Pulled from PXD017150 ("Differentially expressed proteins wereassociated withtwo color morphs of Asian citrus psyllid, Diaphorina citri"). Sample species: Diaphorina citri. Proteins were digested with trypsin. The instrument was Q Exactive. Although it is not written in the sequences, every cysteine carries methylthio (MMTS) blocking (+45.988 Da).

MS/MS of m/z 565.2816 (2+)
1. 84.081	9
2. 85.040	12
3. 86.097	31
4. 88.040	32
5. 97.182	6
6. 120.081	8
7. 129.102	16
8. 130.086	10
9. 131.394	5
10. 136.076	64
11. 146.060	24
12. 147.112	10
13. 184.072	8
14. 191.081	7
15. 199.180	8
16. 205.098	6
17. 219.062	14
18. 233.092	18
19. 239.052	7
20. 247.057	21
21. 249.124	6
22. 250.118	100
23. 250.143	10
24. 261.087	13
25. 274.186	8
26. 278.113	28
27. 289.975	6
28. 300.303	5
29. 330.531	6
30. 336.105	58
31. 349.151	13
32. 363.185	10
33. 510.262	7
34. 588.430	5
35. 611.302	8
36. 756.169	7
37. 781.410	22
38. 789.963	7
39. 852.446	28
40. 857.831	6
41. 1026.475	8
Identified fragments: 147.112 y1 | 363.185 y3 | 510.262 y4 | 611.302 y5 | 781.410 y7 | 852.446 y8 | 278.113 b2 | 349.151 b3 | 129.102 y1-H2O | 130.086 y1-NH3 | 261.087 b2-NH3 | 250.118 a2 | 249.124 TF internal | 84.081 imm(K-NH3) | 86.097 imm(L/I) | 120.081 imm(F) | 136.076 imm(Y)
Best match: NYAGLTFSEK
Conf.: 0.99
Modifications: none; Error: +3.1 ppm; Share of listed intensity explained: 57%; Backbone bonds with an ion: 6 of 9; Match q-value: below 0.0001; Residues the ladder does not order: N1-Y2, G4-L5, S8-E9